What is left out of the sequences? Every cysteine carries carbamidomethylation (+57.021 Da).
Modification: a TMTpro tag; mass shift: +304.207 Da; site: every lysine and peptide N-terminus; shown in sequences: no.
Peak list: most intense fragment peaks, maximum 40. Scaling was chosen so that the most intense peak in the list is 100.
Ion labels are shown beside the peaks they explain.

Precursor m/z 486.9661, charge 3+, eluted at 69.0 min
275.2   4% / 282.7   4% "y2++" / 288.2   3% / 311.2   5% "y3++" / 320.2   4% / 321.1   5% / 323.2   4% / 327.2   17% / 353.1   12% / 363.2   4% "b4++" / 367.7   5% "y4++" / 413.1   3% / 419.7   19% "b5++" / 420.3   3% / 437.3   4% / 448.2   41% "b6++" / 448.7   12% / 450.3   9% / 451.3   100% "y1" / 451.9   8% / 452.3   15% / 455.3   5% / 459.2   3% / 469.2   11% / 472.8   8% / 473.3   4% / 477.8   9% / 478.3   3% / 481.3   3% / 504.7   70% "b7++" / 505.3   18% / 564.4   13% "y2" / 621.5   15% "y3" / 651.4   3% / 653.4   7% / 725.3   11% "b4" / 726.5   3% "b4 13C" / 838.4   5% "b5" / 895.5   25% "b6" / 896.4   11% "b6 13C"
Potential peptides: {"YEGALGIK": 0.95}
Mods: only the fixed ones | Chemical formula: C55[13C]14H113N11[15N]4O18 | Precursor error: +1.8 ppm | Matched intensity: 65% | Bond coverage: 4 of 7 | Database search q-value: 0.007 | Protein match: D-alanyl-D-alanine carboxypeptidase (KY5_7512, A0A291QL29) | Observed mass: 1457.876 Da | Residues whose order the peaks leave open: Y1-A4

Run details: The sample was taken from Streptomyces formicae. Conditions of this sample: material: whole-cell biomass; medium: SFM agar; time: 5 days growth. enzyme=trypsin. Which instrument and fragmentation? Orbitrap Eclipse and CID. Fragment tolerance: 0.5 m/z.